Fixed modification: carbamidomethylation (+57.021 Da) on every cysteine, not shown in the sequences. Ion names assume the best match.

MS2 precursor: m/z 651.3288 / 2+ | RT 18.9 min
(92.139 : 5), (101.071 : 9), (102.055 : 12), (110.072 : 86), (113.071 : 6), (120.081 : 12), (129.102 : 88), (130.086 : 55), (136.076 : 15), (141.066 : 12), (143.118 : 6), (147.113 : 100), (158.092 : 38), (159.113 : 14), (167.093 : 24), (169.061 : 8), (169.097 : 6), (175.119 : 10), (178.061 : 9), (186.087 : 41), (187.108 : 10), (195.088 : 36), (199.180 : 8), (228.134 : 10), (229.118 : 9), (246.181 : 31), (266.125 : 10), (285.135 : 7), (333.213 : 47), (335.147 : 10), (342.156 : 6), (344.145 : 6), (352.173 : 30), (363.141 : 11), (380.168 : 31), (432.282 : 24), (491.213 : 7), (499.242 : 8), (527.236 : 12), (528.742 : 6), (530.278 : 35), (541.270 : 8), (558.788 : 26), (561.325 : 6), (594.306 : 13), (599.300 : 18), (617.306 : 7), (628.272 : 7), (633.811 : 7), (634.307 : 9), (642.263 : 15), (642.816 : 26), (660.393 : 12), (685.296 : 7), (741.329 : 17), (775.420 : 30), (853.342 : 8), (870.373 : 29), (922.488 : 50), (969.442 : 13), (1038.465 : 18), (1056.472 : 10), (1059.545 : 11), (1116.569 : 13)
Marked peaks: 147.113 -> y1 +K, 246.181 -> y2 +V, 333.213 -> y3 +S, 432.282 -> y4 +V, 561.325 -> y5 +E, 660.393 -> y6 +V, 775.420 -> y7 +D, 922.488 -> y8 +F, 1059.545 -> y9 +H, 530.278 -> y9++, 1116.569 -> y10 +G, 558.788 -> y10++, 594.306 -> y11++ +A, 186.087 -> b2 +NA, 380.168 -> b4 +GH, 527.236 -> b5 +F, 642.263 -> b6 +D, 741.329 -> b7 +V, 870.373 -> b8 +E, 969.442 -> b9 +V, 1056.472 -> b10 +S, 528.742 -> b10++, 129.102 -> y1-H2O, 130.086 -> y1-NH3, 169.061 -> b2-NH3, 363.141 -> b4-NH3, 853.342 -> b8-NH3, 1038.465 -> b10-H2O, 158.092 -> a2, 352.173 -> a4, 499.242 -> a5, 642.816 -> prec-NH3++, 159.113 -> int. VS-CO, 167.093 -> int. GH-CO, 169.097 -> int. VS-H2O, 187.108 -> int. VS, 195.088 -> int. GH, 229.118 -> int. VE, 266.125 -> int. AGH, 285.135 -> int. HF, 342.156 -> int. GHF, 344.145 -> int. DVE, 491.213 -> int. FDVE, 102.055 -> immonium E, 110.072 -> immonium H, 120.081 -> immonium F
ID: NAGHFDVEVSVK - 0.99
Modified residues: none; Precursor error: +1.4 ppm; Matched intensity: 87%; Cleavages seen: 11 of 11; From protein: Adenosylhomocysteinase (ahcY, A3DEQ3); Location: 291-302; Taxon: Acetivibrio thermocellus; Observed mass: 1300.643 Da; Cleavage: one end was not made by the enzyme; Stretches of unproven order: none

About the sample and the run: Conditions of this sample: organism: SEM1b microbial consortium (Ruminiclostridium thermocellum, Coprothermobacter proteolyticus, Methanothermobacter thermautotrophicus and others); material: cells from culture; medium: spruce cellulose medium; time: 38 h. Digestion protease: trypsin. Acquired on Q Exactive with HCD.